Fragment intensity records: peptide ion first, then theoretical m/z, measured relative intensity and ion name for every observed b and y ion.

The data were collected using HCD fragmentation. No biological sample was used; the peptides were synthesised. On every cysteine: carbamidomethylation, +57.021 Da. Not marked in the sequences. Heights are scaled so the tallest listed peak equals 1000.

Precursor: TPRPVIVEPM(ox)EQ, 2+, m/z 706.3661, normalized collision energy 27
147.076, 143 y1
199.108, 4 b2
276.119, 92 y2
332.711, 1 b6^2
355.209, 52 b3
382.245, 8 b7^2
423.154, 54 y3
446.766, 29 b8^2
495.293, 39 b9^2
520.207, 890 y4
551.330, 42 b5
568.810, 45 b10^2
633.332, 60 b11^2
649.250, 61 y5
655.842, 6 y11^2
664.414, 133 b6
748.318, 14 y6
763.482, 244 b7
861.402, 7 y7
892.525, 1000 b8
989.578, 13 b9
1057.523, 11 y9
1136.613, 126 b10
1213.625, 2 y10
1265.656, 77 b11

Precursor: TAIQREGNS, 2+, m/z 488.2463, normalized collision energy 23
173.092, 914 b2
402.204, 658 y7^2
435.725, 349 b8^2
562.258, 386 y5
690.317, 793 y6
803.401, 1000 y7

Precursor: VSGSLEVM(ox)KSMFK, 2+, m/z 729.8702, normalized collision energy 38
147.113, 1000 y1
187.108, 508 b2
294.181, 594 y2
331.161, 223 b4
425.222, 205 y3
512.254, 496 y4
640.349, 344 y5
787.384, 301 y6
886.453, 286 y7
1015.495, 260 y8

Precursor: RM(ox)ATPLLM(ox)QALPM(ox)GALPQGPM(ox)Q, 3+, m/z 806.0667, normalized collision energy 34
147.076, 817 y1
294.112, 142 y2
343.686, 74 b6^2
391.165, 359 y3
400.228, 365 b7^2
448.186, 396 y4
473.746, 527 b8^2
476.229, 230 b4
537.775, 196 b9^2
573.294, 478 b10^2
576.245, 55 y5
673.297, 1000 y6
686.365, 537 b6
786.381, 113 y7
799.449, 735 b7
946.485, 309 b8
1145.581, 139 b10
1158.528, 150 y11
1258.665, 335 b11

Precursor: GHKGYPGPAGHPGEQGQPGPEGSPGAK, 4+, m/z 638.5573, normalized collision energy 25
147.113, 5 y1
186.616, 4 y4^2
195.088, 25 b2
275.171, 2 y3
320.664, 8 b6^2
323.183, 10 b3
349.174, 21 b7^2
371.690, 183 y8^2
380.204, 3 b4
397.701, 10 b8^2
400.201, 10 y9^2
433.219, 13 b9^2
448.727, 1000 y10^2
459.256, 6 y5
490.901, 31 b15^3
509.908, 66 b16^3
512.757, 3 y11^2
530.260, 34 b11^2
543.267, 140 b5
543.925, 33 y17^3
552.594, 292 b17^3
584.945, 10 b18^3
603.952, 22 b19^3
607.297, 6 b13^2
645.320, 18 y7
670.321, 6 y22^3
671.818, 17 b14^2
697.342, 18 b7
698.329, 6 y15^2
735.847, 49 b15^2
742.373, 164 y8
746.855, 8 y16^2
764.358, 129 b16^2
786.380, 6 y25^3
799.394, 78 y9
815.384, 9 y17^2
828.387, 661 b17^2
879.414, 4 y19^2
896.447, 294 y10
905.424, 59 b19^2
922.453, 3 b10
1059.512, 10 b11

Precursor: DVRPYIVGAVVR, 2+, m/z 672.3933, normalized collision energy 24
175.119, 27 y1
215.103, 5 b2
274.187, 1 y2
371.204, 42 b3
450.751, 3 b8^2
486.269, 5 b9^2
487.295, 8 y9^2
501.314, 4 y5
535.803, 5 b10^2
565.346, 23 y10^2
585.338, 3 b11^2
600.383, 6 y6
614.880, 1000 y11^2
713.467, 2 y7
843.472, 3 b7
876.530, 1 y8
971.531, 5 b9
973.583, 47 y9
1169.668, 12 b11

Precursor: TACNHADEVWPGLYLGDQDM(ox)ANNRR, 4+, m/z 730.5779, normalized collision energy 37
173.092, 143 b2
175.119, 332 y1
187.107, 18 y4^3
315.675, 33 y5^2
331.220, 28 y2
333.123, 33 b3
385.648, 35 b7^2
389.193, 227 y6^2
445.263, 27 y3
447.166, 36 b4
450.169, 80 b8^2
510.736, 308 y8^2
568.249, 52 y9^2
579.278, 106 y15^3
584.225, 322 b5
592.743, 79 b10^2
596.760, 307 y10^2
630.343, 49 y5
641.269, 35 b11^2
653.302, 271 y11^2
655.262, 274 b6
726.322, 35 b13^2
734.833, 312 y12^2
770.289, 369 b7
777.378, 117 y6
779.362, 54 y20^3
791.376, 142 y13^2
819.886, 404 y14^2
868.413, 631 y15^2
899.331, 1000 b8
961.452, 59 y16^2
998.400, 876 b9
1020.464, 35 y8
1184.479, 108 b10
1451.637, 27 b13

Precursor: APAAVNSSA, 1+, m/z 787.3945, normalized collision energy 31
169.097, 250 b2
240.134, 767 b3
264.119, 35 y3
311.171, 1000 b4
378.162, 54 y4
410.240, 602 b5
477.230, 83 y5
524.283, 216 b6
548.267, 49 y6
611.315, 116 b7
698.347, 48 b8
716.357, 96 y8

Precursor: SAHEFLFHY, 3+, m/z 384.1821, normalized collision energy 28
148.571, 9 b3^2
159.076, 30 b2
182.081, 197 y1
213.093, 23 b4^2
233.608, 24 y3^2
286.627, 29 b5^2
290.150, 48 y4^2
296.135, 268 b3
319.140, 889 y2
425.178, 623 b4
466.208, 1000 y3
496.735, 292 y7^2
532.253, 369 y8^2
572.246, 560 b5
579.293, 271 y4
685.330, 64 b6
726.361, 94 y5
832.399, 30 b7
855.404, 191 y6

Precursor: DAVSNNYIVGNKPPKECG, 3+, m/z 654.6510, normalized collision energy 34
187.071, 623 b2
236.070, 90 y2
286.140, 160 b3
543.274, 92 y10^2
590.260, 142 y5
681.348, 42 y12^2
687.313, 1000 y6
795.391, 53 y14^2
815.408, 122 y7
838.907, 116 y15^2
929.451, 48 y8
986.472, 292 y9
1085.541, 290 y10
1198.625, 138 y11

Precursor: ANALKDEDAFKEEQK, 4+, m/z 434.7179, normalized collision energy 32
147.113, 691 y1
186.087, 1000 b2
257.124, 147 b3
275.171, 414 y2
331.179, 237 y5^2
404.214, 202 y3
404.714, 448 y6^2
440.232, 624 y7^2
456.221, 232 y11^3
493.916, 244 y12^3
497.746, 274 y8^2
517.595, 235 y13^3
533.257, 868 y4
538.256, 77 b10^2
555.609, 141 y14^3
562.267, 159 y9^2
619.780, 835 y10^2
661.352, 782 y5
683.828, 948 y11^2
731.346, 33 b13^2
740.370, 201 y12^2
775.888, 39 y13^2
808.420, 342 y6
857.400, 48 b8
879.457, 162 y7
994.484, 108 y8
1123.527, 81 y9
1238.554, 120 y10

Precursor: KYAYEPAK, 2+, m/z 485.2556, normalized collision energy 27
147.113, 290 y1
218.150, 46 y2
292.166, 98 b2
315.203, 440 y3
412.203, 145 b7^2
444.245, 75 y4
607.309, 125 y5
655.309, 179 b5
678.346, 738 y6
823.398, 178 b7
841.409, 1000 y7

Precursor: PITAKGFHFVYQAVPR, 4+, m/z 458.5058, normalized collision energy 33
136.589, 27 y2^2
175.119, 299 y1
186.124, 23 y3^2
211.144, 321 b2
272.172, 1000 y2
312.192, 99 b3
333.852, 22 b9^3
358.211, 12 b7^2
366.875, 20 b10^3
367.203, 26 y6^2
371.240, 289 y3
383.229, 41 b4
421.229, 13 b11^3
426.740, 195 b8^2
442.277, 828 y4
463.915, 24 b12^3
500.274, 433 b9^2
549.808, 419 b10^2
558.801, 15 y9^2
570.336, 196 y5
631.340, 171 b11^2
632.335, 29 y10^2
695.369, 52 b12^2
715.414, 13 b7
730.888, 21 b13^2
733.399, 77 y6
852.473, 48 b8
999.541, 24 b9
1098.609, 19 b10